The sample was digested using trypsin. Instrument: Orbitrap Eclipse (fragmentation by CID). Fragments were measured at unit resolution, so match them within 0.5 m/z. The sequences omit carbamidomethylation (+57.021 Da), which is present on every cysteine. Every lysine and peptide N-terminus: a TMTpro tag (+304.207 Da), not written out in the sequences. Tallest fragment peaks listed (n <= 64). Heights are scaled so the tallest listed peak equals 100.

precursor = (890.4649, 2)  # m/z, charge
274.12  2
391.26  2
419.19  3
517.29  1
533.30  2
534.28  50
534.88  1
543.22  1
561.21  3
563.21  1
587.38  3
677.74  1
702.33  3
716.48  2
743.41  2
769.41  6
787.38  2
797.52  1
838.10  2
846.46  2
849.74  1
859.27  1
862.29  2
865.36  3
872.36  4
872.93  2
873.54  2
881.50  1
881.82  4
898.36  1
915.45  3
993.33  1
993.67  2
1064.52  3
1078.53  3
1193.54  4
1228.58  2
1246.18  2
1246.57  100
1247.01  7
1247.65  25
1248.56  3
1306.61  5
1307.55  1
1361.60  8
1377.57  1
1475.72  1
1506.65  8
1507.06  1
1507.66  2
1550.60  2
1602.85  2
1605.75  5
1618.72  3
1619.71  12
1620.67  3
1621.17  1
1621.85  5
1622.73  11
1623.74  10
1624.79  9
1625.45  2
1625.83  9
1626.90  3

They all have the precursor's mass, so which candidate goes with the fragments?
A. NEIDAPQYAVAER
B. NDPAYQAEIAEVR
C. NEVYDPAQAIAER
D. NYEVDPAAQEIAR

NDPAYQAEIAEVR, choice B. Matched b and y fragment ions: 4 for A, 19 for B, 3 for C and 4 for D.

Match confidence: almost certain, 99%
Matched peaks: y2 274.12, a1 391.26, b1 419.19, b2 534.28, y5 587.38, b4 702.33, y7-H2O 769.41, y7 787.38, b5 865.36, y8 915.45, b7 1064.52, y9 1078.53, b8 1193.54, y11-H2O 1228.58, y11 1246.57, b9 1306.61, b9 13C 1307.55, y12 1361.60, b11 1506.65, b12 1605.75